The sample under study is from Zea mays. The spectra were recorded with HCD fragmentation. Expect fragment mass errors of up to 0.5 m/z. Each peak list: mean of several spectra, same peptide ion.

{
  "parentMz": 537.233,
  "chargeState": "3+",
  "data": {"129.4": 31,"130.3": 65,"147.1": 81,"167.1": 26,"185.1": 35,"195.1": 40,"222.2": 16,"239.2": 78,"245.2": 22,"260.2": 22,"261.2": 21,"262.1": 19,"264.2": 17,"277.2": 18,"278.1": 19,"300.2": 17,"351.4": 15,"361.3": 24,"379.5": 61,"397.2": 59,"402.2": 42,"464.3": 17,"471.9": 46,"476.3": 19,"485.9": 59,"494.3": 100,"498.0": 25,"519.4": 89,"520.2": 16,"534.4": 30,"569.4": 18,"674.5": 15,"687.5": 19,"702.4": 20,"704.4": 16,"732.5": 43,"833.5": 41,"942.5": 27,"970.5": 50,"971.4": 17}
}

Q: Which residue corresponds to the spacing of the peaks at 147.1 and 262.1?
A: The spacing comes out at 115.0. That corresponds to aspartate (D), residue mass 115.0.

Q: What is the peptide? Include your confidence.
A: THYYHMHPPPSDQ
Estimated confidence: 99%
Close rivals: n/a

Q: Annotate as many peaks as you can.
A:
- y1, 147.1
- y2, 262.1
- b2, 239.2
- b3, 402.2
- b5, 702.4
- b6, 833.5
- b7, 970.5
- b7^2, 485.9
- b8^2, 534.4
- b12^2, 732.5
- y2-NH3, 245.2
- b2-NH3, 222.2
- b7 M+1, 971.4

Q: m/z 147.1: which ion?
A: The peak at m/z 147.1 belongs to y1, i.e. the last residue (Q), charge 1+.

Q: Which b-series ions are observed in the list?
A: b2, b3, b5, b6, b7, b8 and b12.

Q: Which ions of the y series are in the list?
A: y1 and y2.